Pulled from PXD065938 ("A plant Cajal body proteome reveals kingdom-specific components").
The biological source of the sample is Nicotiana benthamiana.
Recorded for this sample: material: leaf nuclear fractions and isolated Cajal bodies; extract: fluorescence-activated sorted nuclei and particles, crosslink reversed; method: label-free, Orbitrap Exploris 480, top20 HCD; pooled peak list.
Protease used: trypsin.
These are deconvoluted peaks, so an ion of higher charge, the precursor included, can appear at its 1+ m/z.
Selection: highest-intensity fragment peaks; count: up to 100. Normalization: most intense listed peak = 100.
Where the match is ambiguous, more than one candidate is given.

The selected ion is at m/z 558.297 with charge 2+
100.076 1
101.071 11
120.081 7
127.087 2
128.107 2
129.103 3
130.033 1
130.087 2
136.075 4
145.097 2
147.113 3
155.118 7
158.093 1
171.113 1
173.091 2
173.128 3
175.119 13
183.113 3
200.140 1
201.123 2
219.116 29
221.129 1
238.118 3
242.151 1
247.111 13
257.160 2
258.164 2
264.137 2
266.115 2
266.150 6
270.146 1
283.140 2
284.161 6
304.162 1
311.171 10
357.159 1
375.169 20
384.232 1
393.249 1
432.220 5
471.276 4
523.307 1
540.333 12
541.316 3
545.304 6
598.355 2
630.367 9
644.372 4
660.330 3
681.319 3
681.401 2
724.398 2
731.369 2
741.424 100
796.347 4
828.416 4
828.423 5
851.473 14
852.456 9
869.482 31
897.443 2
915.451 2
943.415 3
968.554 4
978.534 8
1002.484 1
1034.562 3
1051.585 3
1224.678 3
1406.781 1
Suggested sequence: M(ox)VQPVIQER
Certainty: high, 99%
Modifications: oxidation on M1 | Calculated monoisotopic mass: 1114.5805 Da | Intensity explained: 64% | Observed mass: 1114.579 Da | Order not shown by the fragments: none
Peak annotations:
mz,ion
101.071,Imm-Q
158.093,y1-NH3
175.119,y1
183.113,b2-CH4SO
219.116,a2
242.151,int IQ
247.111,b2
304.162,y2
311.171,b3-CH4SO
357.159,b3-H2O
375.169,b3
432.220,y3
545.304,y4
644.372,y5
724.398,y6-NH3
741.424,y6
851.473,y7-H2O
852.456,y7-NH3
869.482,y7
968.554,y8